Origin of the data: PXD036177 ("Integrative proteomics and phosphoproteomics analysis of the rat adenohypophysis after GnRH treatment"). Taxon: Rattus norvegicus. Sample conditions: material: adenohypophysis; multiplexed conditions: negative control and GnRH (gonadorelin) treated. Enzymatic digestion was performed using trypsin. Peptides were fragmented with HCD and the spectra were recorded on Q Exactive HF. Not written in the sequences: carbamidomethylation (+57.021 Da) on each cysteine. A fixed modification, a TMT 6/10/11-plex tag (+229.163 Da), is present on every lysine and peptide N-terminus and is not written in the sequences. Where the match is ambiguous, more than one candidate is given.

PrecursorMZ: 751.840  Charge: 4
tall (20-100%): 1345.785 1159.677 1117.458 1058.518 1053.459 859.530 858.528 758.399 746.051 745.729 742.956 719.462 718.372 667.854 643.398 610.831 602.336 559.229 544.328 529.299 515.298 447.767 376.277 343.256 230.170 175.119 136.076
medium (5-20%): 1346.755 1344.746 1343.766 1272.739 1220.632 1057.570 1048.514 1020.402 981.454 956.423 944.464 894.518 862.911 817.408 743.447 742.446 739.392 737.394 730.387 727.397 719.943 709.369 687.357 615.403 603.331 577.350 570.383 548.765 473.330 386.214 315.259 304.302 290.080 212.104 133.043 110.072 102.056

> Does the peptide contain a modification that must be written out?
Yes. The peptide carries the following: oxidation on M19.

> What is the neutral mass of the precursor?
Evaluating 4 × (m/z − 1.00728) gives 3003.331 Da.

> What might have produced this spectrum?
IVHSLDYYNTCEYPNEDEM(ox)PNR (prob. 99%)

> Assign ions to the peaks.
102.06 is immonium E | 110.07 is immonium H | 133.04 is immonium C(cam) | 136.08 is immonium Y | 175.12 is y1 | 230.17 is intact tag | 315.26 is a1 | 343.26 is b1 | 386.21 is y3 | 447.77 is b6^2 | 529.30 is b7^2 | 559.23 is y9^2 | 610.83 is b8^2 | 667.85 is b9^2 | 709.37 is b10-H2O^2 | 718.37 is b10^2 | 862.91 is b12^2 | 894.52 is b6 | 1020.40 is y8 | 1053.46 is y9-CH4SO | 1057.57 is b7 | 1117.46 is y9 | 1220.63 is b8

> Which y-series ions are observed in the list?
y1, y3, y8 and y9.

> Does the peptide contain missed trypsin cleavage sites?
None were missed.